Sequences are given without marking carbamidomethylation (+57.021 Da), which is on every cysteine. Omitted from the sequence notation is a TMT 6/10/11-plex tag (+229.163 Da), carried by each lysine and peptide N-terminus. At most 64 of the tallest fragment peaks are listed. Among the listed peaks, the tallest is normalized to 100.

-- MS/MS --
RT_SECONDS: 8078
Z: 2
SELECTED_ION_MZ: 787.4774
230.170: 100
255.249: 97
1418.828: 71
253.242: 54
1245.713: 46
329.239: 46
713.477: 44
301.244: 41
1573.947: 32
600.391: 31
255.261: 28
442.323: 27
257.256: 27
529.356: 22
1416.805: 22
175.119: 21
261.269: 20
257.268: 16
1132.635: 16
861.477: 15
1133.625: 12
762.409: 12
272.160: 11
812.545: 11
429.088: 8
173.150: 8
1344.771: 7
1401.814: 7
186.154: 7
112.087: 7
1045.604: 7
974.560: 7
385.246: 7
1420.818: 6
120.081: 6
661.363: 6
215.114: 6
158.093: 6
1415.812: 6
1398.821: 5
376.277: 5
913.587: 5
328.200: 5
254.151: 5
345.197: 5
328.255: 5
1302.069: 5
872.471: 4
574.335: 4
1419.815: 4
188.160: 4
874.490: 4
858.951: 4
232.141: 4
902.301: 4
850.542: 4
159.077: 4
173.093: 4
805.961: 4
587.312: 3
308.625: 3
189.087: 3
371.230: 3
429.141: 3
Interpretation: VISAIVTSGTALGR
Match probability: 0.99
Modifications: only the fixed ones | Chemical formula: C66[13C]4H125N18[15N]O21 | Mass error: +0.0 ppm | Backbone bonds with an ion: 10 of 13 | Observed mass: 1572.940 Da | Residues the ladder does not order: G9-L12
Peak identities: imm R-NH3 112.09; y1-NH3 158.09; y1 175.12; y2-NH3 215.11; cleaved tag 230.17; y2 232.14; int. ISA-H2O 254.15; int. ISA 272.16; a1 301.24; y3-NH3 328.20; b1 329.24; int. SAIV 371.23; int. ISAI 385.25; b2 442.32; b3 529.36; y6 574.34; b4 600.39; y7 661.36; b5 713.48; y8 762.41; b6 812.55; y9 861.48; b7 913.59; y10 974.56; y11 1045.60; y12 1132.64; y13 1245.71; parent 1573.95

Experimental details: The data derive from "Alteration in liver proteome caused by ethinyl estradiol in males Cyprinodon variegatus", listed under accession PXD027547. The biological material was derived from Cyprinodon variegatus. Recorded for this sample: run type: fraction series; material: liver; sex: male; TMT mix: 5 ethinyl estradiol 100 ng/L pools and 5 solvent control (DMSO) pools; time: 7 days exposure. Digestion protease: trypsin. For these measurements the instrument was LTQ Orbitrap Elite.